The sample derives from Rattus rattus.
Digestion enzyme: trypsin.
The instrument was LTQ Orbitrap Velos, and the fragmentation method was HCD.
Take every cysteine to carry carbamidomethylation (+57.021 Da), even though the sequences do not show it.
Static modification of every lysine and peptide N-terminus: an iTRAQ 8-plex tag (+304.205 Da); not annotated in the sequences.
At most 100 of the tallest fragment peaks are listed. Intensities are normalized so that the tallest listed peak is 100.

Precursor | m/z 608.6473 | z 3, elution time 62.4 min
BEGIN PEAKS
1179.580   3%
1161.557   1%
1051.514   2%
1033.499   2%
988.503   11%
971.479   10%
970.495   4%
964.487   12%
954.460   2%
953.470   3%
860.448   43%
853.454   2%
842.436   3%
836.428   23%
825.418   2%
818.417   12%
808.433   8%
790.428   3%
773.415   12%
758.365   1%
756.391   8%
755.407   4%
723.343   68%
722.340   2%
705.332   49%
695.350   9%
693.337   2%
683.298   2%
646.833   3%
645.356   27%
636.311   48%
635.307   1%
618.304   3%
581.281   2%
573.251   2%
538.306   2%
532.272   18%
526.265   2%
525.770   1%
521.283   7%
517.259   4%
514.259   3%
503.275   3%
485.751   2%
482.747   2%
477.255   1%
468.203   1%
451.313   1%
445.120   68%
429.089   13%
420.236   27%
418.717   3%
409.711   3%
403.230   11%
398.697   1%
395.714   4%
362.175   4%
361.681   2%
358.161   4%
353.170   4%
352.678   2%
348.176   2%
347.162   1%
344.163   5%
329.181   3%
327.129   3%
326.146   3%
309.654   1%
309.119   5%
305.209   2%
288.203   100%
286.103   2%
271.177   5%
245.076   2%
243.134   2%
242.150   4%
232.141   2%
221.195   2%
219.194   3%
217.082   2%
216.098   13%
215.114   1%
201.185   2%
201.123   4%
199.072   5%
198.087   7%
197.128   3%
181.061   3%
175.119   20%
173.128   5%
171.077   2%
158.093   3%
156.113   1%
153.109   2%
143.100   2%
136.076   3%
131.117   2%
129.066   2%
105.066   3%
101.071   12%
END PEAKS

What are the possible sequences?
DTDSLQSQIEDIR
How sure: 99%

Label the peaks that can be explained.
y1 (175.119), y2 (288.203), y3 (403.230), y4 (532.272), y5 (645.356), y6 (773.415), y7 (860.448), y8 (988.503), b1 (420.236), b2 (521.283), b3 (636.311), b4 (723.343), b5 (836.428), b6 (964.487), b7 (1051.514), b8 (1179.580), y1-NH3 (158.093), y2-NH3 (271.177), y4-H2O (514.259), y6-H2O (755.407), y6-NH3 (756.391), y7-H2O (842.436), y8-H2O (970.495), y8-NH3 (971.479), y8-H2O++ (485.751), b2-H2O (503.275), b3-H2O (618.304), b4-H2O (705.332), b5-H2O (818.417), b7-H2O (1033.499), b8-H2O (1161.557), a4 (695.350), a5 (808.433), internal SL-CO (173.128), internal QS-H2O (198.087), internal TD-H2O (199.072), internal SL (201.123), internal QS (216.098), internal TD (217.082), internal LQ (242.150), internal IE (243.134), internal ED (245.076), internal SLQ (329.181), internal IED (358.161), immonium Q (101.071), tag ion (305.209)

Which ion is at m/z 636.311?
That peak, m/z 636.311, is b3: the first 3 residues (DTD), charge 1+.